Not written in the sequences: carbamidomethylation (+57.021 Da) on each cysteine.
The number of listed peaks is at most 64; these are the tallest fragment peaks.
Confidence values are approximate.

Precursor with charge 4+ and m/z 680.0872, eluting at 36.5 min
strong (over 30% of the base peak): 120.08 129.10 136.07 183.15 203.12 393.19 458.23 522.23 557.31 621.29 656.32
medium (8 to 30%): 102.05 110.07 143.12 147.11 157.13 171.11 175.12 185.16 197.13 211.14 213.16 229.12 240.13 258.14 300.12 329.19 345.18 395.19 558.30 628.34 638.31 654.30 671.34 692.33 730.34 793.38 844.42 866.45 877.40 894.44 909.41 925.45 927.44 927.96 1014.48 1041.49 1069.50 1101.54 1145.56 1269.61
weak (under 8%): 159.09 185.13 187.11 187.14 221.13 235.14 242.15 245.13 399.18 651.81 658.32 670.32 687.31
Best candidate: EKSPDVPIVFMTAHGSIDTAVEAM[Oxidation]R
Match probability: 0.99
Next best: none close
Modified residues: oxidation on M24
Precursor mass error: -0.1 ppm
Backbone bonds with an ion: 12 of 24
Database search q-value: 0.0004
From protein: Regulatory protein LuxO (luxO, Q9KT84)
Organism: Vibrio cholerae
Peak annotations: 522.23 (y4), 621.29 (y5), 120.08 (imm. F), 458.23 (y4-CH4SO), 183.15 (internal PI-CO), 656.32 (b6), 393.19 (y3), 110.07 (imm. H), 175.12 (y1), 638.31 (b6-H2O), 143.12 (internal AV-CO), 692.33 (y6), 329.19 (y3-CH4SO), 300.12 (internal SPD), 240.13 (b2-H2O), 793.38 (y7), 211.14 (internal PI), 866.45 (b8), 345.18 (b3), 213.16 (internal IV), 102.05 (a1), 1101.54 (y11-CH4SO), 185.16 (internal IV-CO), 171.11 (internal AV), 258.14 (b2), 197.13 (internal VP), 229.12 (internal ID), 628.34 (y6-CH4SO), 687.31 (y13^2+), 651.81 (y12^2+)

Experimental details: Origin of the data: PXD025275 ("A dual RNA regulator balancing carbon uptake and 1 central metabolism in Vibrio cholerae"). Sample from Vibrio cholerae O1 biovar El Tor str. N16961. Experimental condition: material: cell lysate immunoprecipitate; genotype: wild type with empty vector control; treatment: anti-FLAG pull-down; medium: LB; time: mid-log phase. Enzyme: trypsin. Run on Q Exactive Plus, fragmented with HCD.